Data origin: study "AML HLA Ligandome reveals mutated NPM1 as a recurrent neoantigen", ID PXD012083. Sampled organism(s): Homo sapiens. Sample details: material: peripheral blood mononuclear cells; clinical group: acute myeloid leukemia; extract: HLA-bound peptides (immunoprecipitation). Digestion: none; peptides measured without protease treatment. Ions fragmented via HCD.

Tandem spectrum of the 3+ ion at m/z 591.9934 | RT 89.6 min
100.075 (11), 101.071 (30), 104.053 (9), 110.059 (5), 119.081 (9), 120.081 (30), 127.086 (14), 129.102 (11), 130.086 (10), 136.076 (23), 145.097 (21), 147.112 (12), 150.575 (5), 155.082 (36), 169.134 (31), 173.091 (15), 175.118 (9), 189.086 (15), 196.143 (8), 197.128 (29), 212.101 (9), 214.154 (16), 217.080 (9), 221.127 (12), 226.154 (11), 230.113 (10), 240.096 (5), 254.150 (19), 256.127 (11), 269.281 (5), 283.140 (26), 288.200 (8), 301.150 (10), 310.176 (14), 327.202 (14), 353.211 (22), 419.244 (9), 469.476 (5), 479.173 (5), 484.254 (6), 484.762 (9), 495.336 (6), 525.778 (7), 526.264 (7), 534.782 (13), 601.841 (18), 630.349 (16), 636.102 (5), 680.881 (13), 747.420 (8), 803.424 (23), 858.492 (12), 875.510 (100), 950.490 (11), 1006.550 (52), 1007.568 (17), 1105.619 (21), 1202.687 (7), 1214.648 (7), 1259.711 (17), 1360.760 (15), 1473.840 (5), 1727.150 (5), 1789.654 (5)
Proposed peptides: {"ATQLTGPVMPVRNVYK": "99%"}
Calculated monoisotopic mass: 1772.9607 Da
Cleavages seen: 10 of 15
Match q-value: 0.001
Measured neutral mass: 1772.958 Da
Peak assignments:
100.075 11 ?
101.071 30 Q immonium
104.053 9 M immonium
110.059 5 ?
119.081 9 ?
120.081 30 ?
127.086 14 ?
129.102 11 y1-18
130.086 10 y1-17
136.076 23 Y immonium
145.097 21 a2
147.112 12 y1
150.575 5 ?
155.082 36 b2-18
169.134 31 int(PV-28)
173.091 15 b2
175.118 9 ?
189.086 15 ?
196.143 8 ?
197.128 29 int(PV)
212.101 9 int(TQ-18)
214.154 16 ?
217.080 9 ?
221.127 12 ?
226.154 11 ?
230.113 10 int(TQ)
240.096 5 ?
254.150 19 int(GPV)
256.127 11 int(TGP)
269.281 5 ?
283.140 26 b3-18
288.200 8 ?
301.150 10 b3
310.176 14 y2
327.202 14 ?
353.211 22 ?
419.244 9 ?
469.476 5 ?
479.173 5 ?
484.254 6 ?
484.762 9 ?
495.336 6 ?
525.778 7 ?
526.264 7 ?
534.782 13 ?
601.841 18 y10^2
630.349 16 y11^2
636.102 5 ?
680.881 13 y12^2
747.420 8 ?
803.424 23 ?
858.492 12 y7-17
875.510 100 y7
950.490 11 ?
1006.550 52 y8
1007.568 17 ?
1105.619 21 y9
1202.687 7 y10
1214.648 7 ?
1259.711 17 y11
1360.760 15 y12
1473.840 5 y13
1727.150 5 ?
1789.654 5 ?